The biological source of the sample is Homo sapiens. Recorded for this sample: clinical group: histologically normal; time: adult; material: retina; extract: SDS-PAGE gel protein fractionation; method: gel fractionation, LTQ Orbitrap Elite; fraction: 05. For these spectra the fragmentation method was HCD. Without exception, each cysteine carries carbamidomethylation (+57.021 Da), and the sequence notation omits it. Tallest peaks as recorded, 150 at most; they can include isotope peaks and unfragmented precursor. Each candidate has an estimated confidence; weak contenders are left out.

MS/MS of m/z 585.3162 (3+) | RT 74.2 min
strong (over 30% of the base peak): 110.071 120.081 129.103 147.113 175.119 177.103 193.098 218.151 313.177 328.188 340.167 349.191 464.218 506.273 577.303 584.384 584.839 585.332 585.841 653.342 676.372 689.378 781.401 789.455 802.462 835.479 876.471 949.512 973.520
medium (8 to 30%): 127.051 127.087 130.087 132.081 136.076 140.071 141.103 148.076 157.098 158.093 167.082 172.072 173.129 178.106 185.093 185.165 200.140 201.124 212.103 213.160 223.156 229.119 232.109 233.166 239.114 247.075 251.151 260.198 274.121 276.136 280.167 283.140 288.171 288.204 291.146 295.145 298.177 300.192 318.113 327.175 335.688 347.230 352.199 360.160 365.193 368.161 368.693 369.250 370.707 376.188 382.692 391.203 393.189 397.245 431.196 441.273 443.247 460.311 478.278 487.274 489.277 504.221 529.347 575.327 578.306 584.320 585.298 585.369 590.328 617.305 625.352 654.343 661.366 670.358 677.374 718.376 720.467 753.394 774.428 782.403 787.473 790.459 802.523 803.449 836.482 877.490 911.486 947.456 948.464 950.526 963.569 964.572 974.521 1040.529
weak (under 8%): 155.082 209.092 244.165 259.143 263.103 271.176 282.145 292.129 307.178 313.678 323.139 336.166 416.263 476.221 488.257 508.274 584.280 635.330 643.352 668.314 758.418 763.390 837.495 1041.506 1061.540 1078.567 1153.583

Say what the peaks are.
147.11: y1 +K
218.15: y2 +A
349.19: y3 +M
464.22: y4 +D
577.30: y5 +L
676.37: y6 +V
789.46: y7 +L
487.27: y9 2+ +PS
155.08: b2 +GP
393.19: b4 +TH
506.27: b5 +L
653.34: b6 +F
327.18: b6 2+
781.40: b7 +Q
391.20: b7 2+
1078.57: b10 +PSL
129.10: y1-H2O
130.09: y1-NH3
200.14: y2-H2O
201.12: y2-NH3
635.33: b6-H2O
763.39: b7-H2O
382.69: b7-NH3 2+
1061.54: b10-NH3
127.09: a2
365.19: a4
478.28: a5
625.35: a6
280.17: internal-PSL-H2O
298.18: internal-PSL
300.19: internal-SLV
318.11: internal-DMA
328.19: internal-VLD
336.17: internal-PTH
352.20: internal-THL
360.16: internal-LDM
397.25: internal-PSLV
431.20: internal-LDMA
441.27: internal-LVLD
110.07: immonium H
120.08: immonium F
578.31: y5 M+1
654.34: b6 M+1
677.37: y6 M+1
782.40: b7 M+1
790.46: y7 M+1

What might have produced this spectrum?
GPTHLFQPSLVLDMAK
Chance of being right: 0.99

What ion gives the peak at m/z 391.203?
Ion b7 2+ is the peak at m/z 391.203: the first 7 residues (GPTHLFQ), charge 2+.

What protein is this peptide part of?
Retinol-binding protein 3 (RBP3, P10745), residues 18 to 33.